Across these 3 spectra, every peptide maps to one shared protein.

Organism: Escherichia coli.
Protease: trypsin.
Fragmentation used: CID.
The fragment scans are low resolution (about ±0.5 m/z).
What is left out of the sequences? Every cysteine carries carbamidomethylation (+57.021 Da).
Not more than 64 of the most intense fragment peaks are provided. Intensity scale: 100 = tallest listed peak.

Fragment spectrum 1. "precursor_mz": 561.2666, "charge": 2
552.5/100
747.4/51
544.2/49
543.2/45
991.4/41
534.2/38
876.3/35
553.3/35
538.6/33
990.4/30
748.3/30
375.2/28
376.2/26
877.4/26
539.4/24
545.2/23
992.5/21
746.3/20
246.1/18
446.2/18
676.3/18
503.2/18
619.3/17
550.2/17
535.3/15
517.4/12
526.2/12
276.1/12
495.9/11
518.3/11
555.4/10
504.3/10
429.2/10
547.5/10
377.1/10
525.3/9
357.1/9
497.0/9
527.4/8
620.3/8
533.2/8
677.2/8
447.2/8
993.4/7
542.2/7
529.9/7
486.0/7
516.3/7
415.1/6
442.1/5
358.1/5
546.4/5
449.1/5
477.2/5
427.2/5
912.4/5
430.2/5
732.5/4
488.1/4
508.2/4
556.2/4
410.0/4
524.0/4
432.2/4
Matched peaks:
ion	m/z
y2	246.1
y3	375.2
y4	446.2
y5	503.2
y7	746.3
b3	376.2
b5	619.3
b6	676.3
b7	747.4
b8	876.3
b9	990.4
y4-NH3	429.2
y6-H2O	542.2
y6-NH3	543.2
y9-NH3	991.4
b4-H2O	544.2
precursor-H2O 2+	552.5
b4-H2O 13C	545.2
b5 13C	620.3
b6 13C	677.2
b7 13C	748.3
b8 13C	877.4
y9-NH3 13C	992.5
Match: LFDWGGAENL (confidence 99%)

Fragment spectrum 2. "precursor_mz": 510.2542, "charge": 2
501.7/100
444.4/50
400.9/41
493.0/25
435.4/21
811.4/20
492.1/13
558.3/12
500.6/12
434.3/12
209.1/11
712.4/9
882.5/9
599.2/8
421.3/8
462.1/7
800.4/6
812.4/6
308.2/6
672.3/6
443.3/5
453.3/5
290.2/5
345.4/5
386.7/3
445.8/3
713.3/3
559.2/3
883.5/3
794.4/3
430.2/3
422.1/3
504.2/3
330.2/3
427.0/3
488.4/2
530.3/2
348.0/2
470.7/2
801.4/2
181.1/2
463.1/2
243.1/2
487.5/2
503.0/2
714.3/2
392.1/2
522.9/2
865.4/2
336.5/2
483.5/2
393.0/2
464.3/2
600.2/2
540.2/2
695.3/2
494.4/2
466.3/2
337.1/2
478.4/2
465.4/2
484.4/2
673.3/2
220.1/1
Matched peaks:
ion	m/z
y2	220.1
y4	462.1
y5	599.2
y6	712.4
y7	811.4
y8	882.5
b2	209.1
b3	308.2
b4	421.3
b5	558.3
b6	672.3
b7	800.4
b7 2+	400.9
b8 2+	444.4
y3-H2O	330.2
y7-NH3	794.4
b3-H2O	290.2
a2	181.1
precursor-H2O 2+	501.7
b4 13C	422.1
y4 13C	463.1
b5 13C	559.2
y5 13C	600.2
b6 13C	673.3
y6 13C	713.3
b7 13C	801.4
y7 13C	812.4
y8 13C	883.5
Match: HAVIHNQSN (confidence 99%)

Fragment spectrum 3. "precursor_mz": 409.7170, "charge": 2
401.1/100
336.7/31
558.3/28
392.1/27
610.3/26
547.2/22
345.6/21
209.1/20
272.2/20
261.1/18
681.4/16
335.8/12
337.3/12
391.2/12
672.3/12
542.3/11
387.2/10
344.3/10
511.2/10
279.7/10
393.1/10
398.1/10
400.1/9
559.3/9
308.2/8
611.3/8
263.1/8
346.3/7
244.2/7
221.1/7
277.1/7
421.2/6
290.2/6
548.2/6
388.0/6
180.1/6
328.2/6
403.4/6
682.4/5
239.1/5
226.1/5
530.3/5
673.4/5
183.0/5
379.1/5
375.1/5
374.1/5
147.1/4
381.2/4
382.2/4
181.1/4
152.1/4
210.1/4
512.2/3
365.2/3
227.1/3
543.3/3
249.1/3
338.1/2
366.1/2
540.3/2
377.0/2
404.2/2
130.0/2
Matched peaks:
ion	m/z
y1	147.1
y2	261.1
y3	398.1
y4	511.2
y5	610.3
y6	681.4
b2	209.1
b3	308.2
b4	421.2
b5	558.3
b6	672.3
b6 2+	336.7
y1-NH3	130.0
y2-NH3	244.2
y3-NH3	381.2
b3-H2O	290.2
b5-H2O	540.3
a5	530.3
precursor-H2O 2+	401.1
y4 13C	512.2
b5 13C	559.3
y5 13C	611.3
b6 13C	673.4
y6 13C	682.4
Match: HAVIHNQ (confidence 99%)

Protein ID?
2-oxoglutarate dehydrogenase E1 component (sucA, P0AFG5).

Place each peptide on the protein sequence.
LFDWGGAENL (590-599), HAVIHNQ (627-633), HAVIHNQSN (627-635).

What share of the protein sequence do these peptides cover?
The protein has 933 residues and they cover 19 of them (2%).